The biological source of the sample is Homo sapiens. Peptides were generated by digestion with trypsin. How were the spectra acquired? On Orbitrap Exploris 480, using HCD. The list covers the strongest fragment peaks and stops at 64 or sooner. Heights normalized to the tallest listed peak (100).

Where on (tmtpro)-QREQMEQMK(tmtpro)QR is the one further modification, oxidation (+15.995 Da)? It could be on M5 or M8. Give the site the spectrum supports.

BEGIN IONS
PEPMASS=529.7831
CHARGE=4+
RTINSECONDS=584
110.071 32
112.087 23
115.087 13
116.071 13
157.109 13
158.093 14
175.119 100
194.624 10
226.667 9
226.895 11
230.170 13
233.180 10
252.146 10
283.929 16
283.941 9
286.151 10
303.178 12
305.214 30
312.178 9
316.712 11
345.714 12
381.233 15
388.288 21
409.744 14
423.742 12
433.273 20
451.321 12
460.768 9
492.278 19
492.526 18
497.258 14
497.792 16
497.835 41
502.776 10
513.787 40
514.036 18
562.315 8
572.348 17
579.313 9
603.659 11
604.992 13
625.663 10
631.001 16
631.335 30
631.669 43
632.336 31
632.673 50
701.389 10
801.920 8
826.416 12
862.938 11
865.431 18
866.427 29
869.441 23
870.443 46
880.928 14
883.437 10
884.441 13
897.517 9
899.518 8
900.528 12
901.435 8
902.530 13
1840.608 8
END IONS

The fragment evidence, b5(2+) at 497.258, y5(2+) at 497.792 and y6(2+) at 562.315, agrees with M5 but not with M8. M5 is the site: (tmtpro)-QREQM(ox)EQMK(tmtpro)QR.

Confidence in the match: 0.98
Assigned peaks:
175.119 y1 +R
303.178 y2 +Q
497.792 y5(2+) +QMK(tmtpro)
562.315 y6(2+) +E
433.273 b1 +(tmtpro)-Q
423.742 b4(2+) +REQ
497.258 b5(2+) +M(ox)
157.109 y1-H2O
158.093 y1-NH3
286.151 y2-NH3
572.348 b2-NH3
701.389 b3-NH3
513.787 precursor-CH4SO(4+)
112.087 Imm-R-NH3
305.214 tag ion
514.036 precursor-CH4SO(4+) isotope